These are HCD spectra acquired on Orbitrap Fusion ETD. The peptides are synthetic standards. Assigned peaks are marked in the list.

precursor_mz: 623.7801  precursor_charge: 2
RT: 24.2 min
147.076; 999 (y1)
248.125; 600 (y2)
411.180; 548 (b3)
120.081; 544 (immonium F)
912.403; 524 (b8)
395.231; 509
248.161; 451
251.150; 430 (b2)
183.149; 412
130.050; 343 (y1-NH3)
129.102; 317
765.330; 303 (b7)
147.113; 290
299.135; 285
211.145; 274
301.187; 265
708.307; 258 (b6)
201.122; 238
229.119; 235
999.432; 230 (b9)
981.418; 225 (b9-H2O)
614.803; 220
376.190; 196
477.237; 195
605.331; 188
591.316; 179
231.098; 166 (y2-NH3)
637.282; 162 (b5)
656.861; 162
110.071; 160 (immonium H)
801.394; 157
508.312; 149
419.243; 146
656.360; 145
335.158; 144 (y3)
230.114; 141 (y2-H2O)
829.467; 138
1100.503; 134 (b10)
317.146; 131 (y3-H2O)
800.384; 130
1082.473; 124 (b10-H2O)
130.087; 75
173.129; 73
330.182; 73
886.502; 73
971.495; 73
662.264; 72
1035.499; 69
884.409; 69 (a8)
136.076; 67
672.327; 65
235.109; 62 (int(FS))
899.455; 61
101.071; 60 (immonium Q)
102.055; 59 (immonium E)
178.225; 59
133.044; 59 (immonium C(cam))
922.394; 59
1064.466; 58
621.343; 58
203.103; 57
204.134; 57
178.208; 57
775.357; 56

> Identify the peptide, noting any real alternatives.
LHC(+57.02)PEAGFSTQ, 0.99

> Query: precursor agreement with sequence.
Calculation gives m/z 623.7797, hence an error of +0.7 ppm.

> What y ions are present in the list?
y1, y2 and y3.